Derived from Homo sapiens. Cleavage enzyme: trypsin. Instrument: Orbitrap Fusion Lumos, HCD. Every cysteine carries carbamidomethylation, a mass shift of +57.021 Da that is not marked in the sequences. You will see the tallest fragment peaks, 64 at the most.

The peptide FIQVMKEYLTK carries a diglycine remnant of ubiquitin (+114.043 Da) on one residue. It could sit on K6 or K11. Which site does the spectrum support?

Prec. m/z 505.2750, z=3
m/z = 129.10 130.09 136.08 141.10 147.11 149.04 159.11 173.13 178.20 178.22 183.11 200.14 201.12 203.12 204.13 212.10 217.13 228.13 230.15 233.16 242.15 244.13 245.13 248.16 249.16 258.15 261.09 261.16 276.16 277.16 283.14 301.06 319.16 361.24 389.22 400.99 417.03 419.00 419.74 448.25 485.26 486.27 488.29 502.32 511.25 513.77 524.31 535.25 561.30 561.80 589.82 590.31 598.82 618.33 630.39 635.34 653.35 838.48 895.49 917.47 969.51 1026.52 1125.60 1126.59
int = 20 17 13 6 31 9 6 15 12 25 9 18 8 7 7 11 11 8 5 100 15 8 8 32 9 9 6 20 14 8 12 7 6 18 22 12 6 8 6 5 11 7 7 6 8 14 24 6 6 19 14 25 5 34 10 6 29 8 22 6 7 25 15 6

Ion(s) y1 at 147.11, y2 at 248.16 and y5 at 653.35: match for K6, no match for K11. It is on K6, making the peptide FIQVMK(+114.04)EYLTK.

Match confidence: high, 99%
Peak assignments: 147.11 is y1 | 248.16 is y2 | 361.24 is y3 | 524.31 is y4 | 653.35 is y5 | 895.49 is y6 | 448.25 is y6^2+ | 1026.52 is y7 | 513.77 is y7^2+ | 1125.60 is y8 | 261.16 is b2 | 389.22 is b3 | 488.29 is b4 | 129.10 is y1-H2O | 130.09 is y1-NH3 | 230.15 is y2-H2O | 635.34 is y5-H2O | 618.33 is y9-H2O^2+ | 233.16 is a2 | 200.14 is QV-CO internal | 228.13 is QV internal | 242.15 is IQ internal | 249.16 is YL-CO internal | 277.16 is YL internal | 535.25 is K(+114.04)EY internal | 136.08 is imm Y